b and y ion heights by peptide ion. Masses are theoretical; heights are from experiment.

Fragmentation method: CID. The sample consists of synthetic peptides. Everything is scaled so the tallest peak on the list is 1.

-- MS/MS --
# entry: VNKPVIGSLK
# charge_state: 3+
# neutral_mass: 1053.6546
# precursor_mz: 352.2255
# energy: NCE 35
mass;int;ion
713.456;0.070;y7
651.419;0.020;b6
538.335;0.170;b5
517.334;0.180;y5
478.300;1.000;y9 2+
454.782;0.010;b9 2+
439.266;0.010;b4
421.279;0.260;y8 2+
404.250;0.730;y4
357.231;0.020;y7 2+
347.229;0.030;y3
342.214;0.040;b3
326.213;0.280;b6 2+
269.671;0.110;b5 2+
260.197;0.030;y2
259.171;0.200;y5 2+
214.119;0.070;b2
202.629;0.030;y4 2+
147.113;0.030;y1

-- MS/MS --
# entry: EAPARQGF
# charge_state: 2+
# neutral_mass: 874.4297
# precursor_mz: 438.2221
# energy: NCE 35
mass;int;ion
675.357;0.090;y6
578.305;0.010;y5
507.267;0.150;y4
355.683;0.010;b7 2+
351.166;0.100;y3
338.182;1.000;y6 2+
223.108;0.050;y2
201.087;0.020;b2
166.086;0.060;y1

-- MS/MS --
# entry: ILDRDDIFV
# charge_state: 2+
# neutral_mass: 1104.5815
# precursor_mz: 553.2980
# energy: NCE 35
mass;int;ion
992.505;0.010;y8
988.510;0.350;b8
879.421;0.100;y7
841.441;0.930;b7
764.394;0.020;y6
728.357;0.060;b6
613.330;0.020;b5
498.303;0.030;b4
496.756;0.020;y8 2+
494.759;1.000;b8 2+
440.214;0.030;y7 2+
421.224;0.020;b7 2+
382.701;0.020;y6 2+
378.239;0.020;y3
364.682;0.020;b6 2+
342.202;0.010;b3
265.155;0.460;y2
227.175;0.040;b2

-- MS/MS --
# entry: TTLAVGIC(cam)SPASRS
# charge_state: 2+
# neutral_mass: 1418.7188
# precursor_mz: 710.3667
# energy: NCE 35
mass;int;ion
1217.631;0.090;y12
1158.582;0.020;b12
1104.547;0.070;y11
1071.550;0.030;b11
1033.510;0.150;y10
934.441;0.610;y9
903.460;0.060;b9
877.420;0.130;y8
816.428;0.100;b8
764.336;0.360;y7
659.843;0.030;y13 2+
657.845;1.000;b13 2+
656.398;0.170;b7
609.319;0.170;y12 2+
604.305;0.230;y6
552.777;0.080;y11 2+
543.314;0.110;b6
517.273;0.180;y5
486.292;0.100;b5
467.724;0.020;y9 2+
439.213;0.070;y8 2+
387.224;0.080;b4
382.671;0.030;y7 2+
349.183;0.020;y3
316.187;0.030;b3
262.151;0.010;y2
203.103;0.010;b2

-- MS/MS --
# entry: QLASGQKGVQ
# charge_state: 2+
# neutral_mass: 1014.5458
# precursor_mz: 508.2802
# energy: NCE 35
mass;int;ion
887.495;0.030;y9
869.484;0.370;b9
774.410;0.530;y8
770.416;0.060;b8
703.373;0.380;y7
616.341;0.390;y6
585.299;0.020;b6
559.320;0.040;y5
457.241;0.210;b5
444.251;0.330;y9 2+
435.246;0.170;b9 2+
431.261;1.000;y4
400.219;0.070;b4
387.709;0.280;y8 2+
385.711;0.090;b8 2+
352.190;0.070;y7 2+
313.187;0.230;b3
303.166;0.110;y3
280.164;0.040;y5 2+
246.145;0.010;y2
242.150;0.220;b2
147.076;0.080;y1

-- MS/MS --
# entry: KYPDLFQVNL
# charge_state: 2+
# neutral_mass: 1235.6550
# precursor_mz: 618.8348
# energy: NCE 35
mass;int;ion
1108.567;0.010;y9
1105.568;0.090;b9
991.525;1.000;b8
945.504;0.460;y8
892.456;0.490;b7
848.451;0.020;y7
764.398;0.620;b6
733.424;0.050;y6
553.287;0.550;b9 2+
504.245;0.120;b4
496.266;0.250;b8 2+
473.272;0.370;y4
446.732;0.070;b7 2+
389.218;0.040;b3
382.703;0.010;b6 2+
345.213;0.180;y3
292.166;0.220;b2
246.145;0.330;y2

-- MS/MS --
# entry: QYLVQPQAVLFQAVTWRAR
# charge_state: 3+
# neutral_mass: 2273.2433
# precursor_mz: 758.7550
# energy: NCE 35
mass;int;ion
992.068;0.420;y17 2+
935.526;0.330;y16 2+
885.992;0.640;y15 2+
821.962;1.000;y14 2+
709.407;0.030;y12 2+
673.888;0.020;y11 2+
632.340;0.010;b5
624.354;0.040;y10 2+
588.336;0.010;y4
504.282;0.020;b4
494.278;0.010;y8 2+
405.213;0.040;b3
292.129;0.020;b2
246.156;0.040;y2

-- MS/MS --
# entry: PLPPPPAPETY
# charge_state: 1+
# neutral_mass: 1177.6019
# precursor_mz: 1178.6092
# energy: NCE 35
mass;int;ion
997.535;0.050;b10
968.472;1.000;y9
871.420;0.080;y8
774.367;0.120;y7
670.392;0.020;b7

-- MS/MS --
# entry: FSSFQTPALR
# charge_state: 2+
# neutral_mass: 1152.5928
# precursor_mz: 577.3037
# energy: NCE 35
mass;int;ion
1006.532;0.090;y9
979.488;0.080;b9
919.500;0.530;y8
866.404;0.040;b8
832.468;0.180;y7
795.367;0.050;b7
698.314;0.210;b6
685.399;0.640;y6
597.267;0.220;b5
557.341;1.000;y5
503.769;0.160;y9 2+
469.208;0.090;b4
460.253;0.270;y8 2+
456.293;0.740;y4
416.737;0.070;y7 2+
359.240;0.080;y3
343.203;0.110;y6 2+
322.140;0.050;b3
288.203;0.070;y2
279.174;0.010;y5 2+
235.108;0.140;b2
175.119;0.050;y1

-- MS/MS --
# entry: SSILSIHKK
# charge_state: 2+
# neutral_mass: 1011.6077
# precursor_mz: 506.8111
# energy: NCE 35
mass;int;ion
866.509;1.000;b8
838.551;0.412;y7
738.414;0.235;b7
725.467;0.941;y6
612.383;0.941;y5
525.351;0.235;y4
488.271;1.000;b5
463.295;0.412;y8 2+
433.758;0.177;b8 2+
419.779;0.471;y7 2+
412.267;0.177;y3
401.239;0.235;b4
363.237;0.177;y6 2+
288.155;0.294;b3
275.208;0.177;y2
175.071;0.294;b2
147.113;0.118;y1

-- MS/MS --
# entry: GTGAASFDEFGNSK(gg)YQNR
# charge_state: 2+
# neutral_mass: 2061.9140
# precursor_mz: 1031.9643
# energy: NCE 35
mass;int;ion
1888.810;0.070;b17
1776.794;0.050;y14
1774.767;0.090;b16
1705.756;0.180;y13
1646.708;0.150;b15
1618.724;0.230;y12
1483.645;0.180;b14
1471.656;0.480;y11
1356.629;0.530;y10
1241.507;0.040;b13
1227.587;0.690;y9
1154.475;0.070;b12
1080.518;1.000;y8
1023.497;0.220;y7
1003.454;0.050;y17 2+
983.411;0.110;b10
952.930;0.300;y16 2+
944.908;0.070;b17 2+
924.419;0.080;y15 2+
909.454;0.490;y6
888.900;0.210;y14 2+
887.887;0.010;b16 2+
853.382;0.340;y13 2+
836.342;0.060;b9
823.858;0.070;b15 2+
822.422;0.270;y5
809.866;0.080;y12 2+
736.332;0.040;y11 2+
707.299;0.110;b8
678.818;0.040;y10 2+
614.297;0.030;y9 2+
592.273;0.020;b7
580.284;0.550;y4
445.204;0.020;b6
417.220;0.210;y3
358.172;0.020;b5
289.162;0.010;y2